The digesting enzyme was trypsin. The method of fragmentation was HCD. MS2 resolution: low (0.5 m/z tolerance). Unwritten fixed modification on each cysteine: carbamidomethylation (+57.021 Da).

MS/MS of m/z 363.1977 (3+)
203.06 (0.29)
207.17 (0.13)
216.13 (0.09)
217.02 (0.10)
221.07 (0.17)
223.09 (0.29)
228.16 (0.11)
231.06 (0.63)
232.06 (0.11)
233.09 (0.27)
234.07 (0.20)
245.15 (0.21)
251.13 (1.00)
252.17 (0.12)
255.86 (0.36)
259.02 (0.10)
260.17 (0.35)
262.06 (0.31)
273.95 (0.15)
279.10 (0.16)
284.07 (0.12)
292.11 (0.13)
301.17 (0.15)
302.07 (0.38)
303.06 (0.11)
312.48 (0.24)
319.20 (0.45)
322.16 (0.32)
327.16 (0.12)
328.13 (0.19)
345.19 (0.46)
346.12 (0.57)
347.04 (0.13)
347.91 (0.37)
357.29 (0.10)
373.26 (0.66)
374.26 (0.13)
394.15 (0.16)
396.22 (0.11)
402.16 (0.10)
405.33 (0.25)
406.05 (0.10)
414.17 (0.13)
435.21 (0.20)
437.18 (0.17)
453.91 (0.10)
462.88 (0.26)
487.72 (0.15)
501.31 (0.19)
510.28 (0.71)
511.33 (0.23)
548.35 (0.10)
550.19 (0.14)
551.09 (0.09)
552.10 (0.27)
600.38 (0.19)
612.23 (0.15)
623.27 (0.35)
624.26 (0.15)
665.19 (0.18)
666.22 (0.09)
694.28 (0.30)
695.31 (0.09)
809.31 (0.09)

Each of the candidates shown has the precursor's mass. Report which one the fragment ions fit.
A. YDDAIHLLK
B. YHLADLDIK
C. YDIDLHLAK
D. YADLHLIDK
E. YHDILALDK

Pick A, YDDAIHLLK. In terms of matched b and y ions, the counts are 13 for A, 10 for B, 4 for C, 6 for D and 7 for E.

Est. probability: 99%
Peak annotations: b4++ (233.09), a2 (251.13), y4++ (255.86), y2 (260.17), b2 (279.10), y6++ (347.91), y3 (373.26), y3 M+1 (374.26), b3 (394.15), y7++ (405.33), y8++ (462.88), y4 (510.28), y4 M+1 (511.33), y5 (623.27), y5 M+1 (624.26)